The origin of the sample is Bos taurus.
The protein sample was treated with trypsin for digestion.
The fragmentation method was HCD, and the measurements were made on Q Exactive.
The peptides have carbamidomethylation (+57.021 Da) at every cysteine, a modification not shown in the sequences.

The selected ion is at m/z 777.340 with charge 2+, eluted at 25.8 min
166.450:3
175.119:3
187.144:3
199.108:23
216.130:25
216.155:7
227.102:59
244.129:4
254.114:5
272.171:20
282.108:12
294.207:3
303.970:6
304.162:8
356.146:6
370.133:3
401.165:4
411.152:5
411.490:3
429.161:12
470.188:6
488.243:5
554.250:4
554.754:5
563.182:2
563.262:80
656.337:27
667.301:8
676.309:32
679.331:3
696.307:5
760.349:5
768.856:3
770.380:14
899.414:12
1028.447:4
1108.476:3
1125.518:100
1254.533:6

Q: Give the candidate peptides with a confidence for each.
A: DSPEPEENPASEPR
Confidence: 99%

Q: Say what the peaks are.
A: y1 (175.12), internal PE-CO (199.11), internal PE (227.10), y2 (272.17), b3-H2O (282.11), internal EPE (356.15), a4 (401.17), b4-H2O (411.15), b4 (429.16), internal PEEN (470.19), y4 (488.24), y10-H2O++ (554.25), y10-NH3++ (554.75), y10++ (563.26), y6 (656.34), y12-H2O++ (667.30), y12++ (676.31), y7 (770.38), y8 (899.41), y10 (1125.52)

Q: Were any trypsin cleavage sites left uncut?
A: Zero.